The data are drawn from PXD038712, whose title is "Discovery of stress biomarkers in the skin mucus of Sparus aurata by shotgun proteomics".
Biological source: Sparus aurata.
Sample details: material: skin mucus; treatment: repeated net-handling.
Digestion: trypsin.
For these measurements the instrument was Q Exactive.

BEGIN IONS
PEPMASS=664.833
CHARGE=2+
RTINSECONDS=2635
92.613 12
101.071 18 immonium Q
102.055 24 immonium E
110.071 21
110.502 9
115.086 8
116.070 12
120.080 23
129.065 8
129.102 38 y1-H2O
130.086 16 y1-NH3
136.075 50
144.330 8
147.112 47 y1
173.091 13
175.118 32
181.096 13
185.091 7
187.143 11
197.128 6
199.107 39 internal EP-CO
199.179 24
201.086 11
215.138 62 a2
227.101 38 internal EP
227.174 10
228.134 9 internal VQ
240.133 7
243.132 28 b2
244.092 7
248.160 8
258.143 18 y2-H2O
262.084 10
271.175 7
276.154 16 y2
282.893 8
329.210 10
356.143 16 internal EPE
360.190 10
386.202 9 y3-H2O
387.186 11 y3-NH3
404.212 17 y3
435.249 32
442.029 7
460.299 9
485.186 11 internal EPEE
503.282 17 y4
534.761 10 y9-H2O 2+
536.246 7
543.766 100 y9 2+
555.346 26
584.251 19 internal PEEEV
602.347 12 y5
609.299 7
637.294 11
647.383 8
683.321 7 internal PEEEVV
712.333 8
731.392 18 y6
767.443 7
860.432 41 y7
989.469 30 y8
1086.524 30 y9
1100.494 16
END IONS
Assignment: LEPEEEVVQEK (0.99)
Elemental formula: C57H93N13O23; Intensity explained: 59%; Backbone bonds with an ion: 9 of 10; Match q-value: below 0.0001; From protein: RNA binding motif protein 25 (RBM25, A0A671YLF9); Protein positions: 481-491; Organism: Sparus aurata; Precursor neutral mass: 1327.651 Da